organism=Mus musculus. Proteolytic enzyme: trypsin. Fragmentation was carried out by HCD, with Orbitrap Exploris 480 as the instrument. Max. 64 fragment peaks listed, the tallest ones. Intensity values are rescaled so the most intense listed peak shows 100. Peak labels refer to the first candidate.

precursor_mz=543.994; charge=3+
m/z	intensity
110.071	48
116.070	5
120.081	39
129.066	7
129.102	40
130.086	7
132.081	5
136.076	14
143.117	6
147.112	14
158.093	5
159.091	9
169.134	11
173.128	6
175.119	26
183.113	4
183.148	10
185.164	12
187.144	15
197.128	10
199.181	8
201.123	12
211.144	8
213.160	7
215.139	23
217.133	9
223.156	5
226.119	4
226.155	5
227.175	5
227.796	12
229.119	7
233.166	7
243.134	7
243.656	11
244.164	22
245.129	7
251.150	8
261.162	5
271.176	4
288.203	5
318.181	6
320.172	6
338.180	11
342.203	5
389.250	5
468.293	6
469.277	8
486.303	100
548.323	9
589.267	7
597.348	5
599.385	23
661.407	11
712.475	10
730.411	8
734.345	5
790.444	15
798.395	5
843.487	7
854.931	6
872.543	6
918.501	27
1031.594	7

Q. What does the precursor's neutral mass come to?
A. Computed: 1628.960 Da. Method: (m/z − 1.00728) × 3.

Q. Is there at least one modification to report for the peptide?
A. No, there is none to report.

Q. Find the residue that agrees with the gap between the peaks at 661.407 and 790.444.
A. The gap amounts to 129.037; the matching residue is glutamate (E) at residue mass 129.043.

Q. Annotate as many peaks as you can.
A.
mz,ion
175.119,y1
288.203,y2
389.250,y3
486.303,y4
243.656,y4++
599.385,y5
712.475,y6
201.123,b2
338.180,b3
548.323,b5
661.407,b6
790.444,b7
918.501,b8
1031.594,b9
158.093,y1-NH3
271.176,y2-NH3
468.293,y4-H2O
469.277,y4-NH3
183.113,b2-H2O
320.172,b3-H2O
173.128,a2
183.148,int PL-CO
187.144,int TL-CO
197.128,int TL-H2O
199.181,int LL-CO
211.144,int PL
215.139,int TL
227.175,int LL
243.134,int LE
110.071,imm(H)

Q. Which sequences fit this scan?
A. LSHPLLEQLLPTLR (0.99)

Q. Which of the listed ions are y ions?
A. y1, y2, y3, y4, y5 and y6.

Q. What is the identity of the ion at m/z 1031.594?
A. m/z 1031.594 is b9: the first 9 residues (LSHPLLEQL), charge 1+.

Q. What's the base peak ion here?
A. The peak at m/z 486.303 belongs to y4, i.e. the last 4 residues (PTLR), charge 1+.

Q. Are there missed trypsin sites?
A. None present.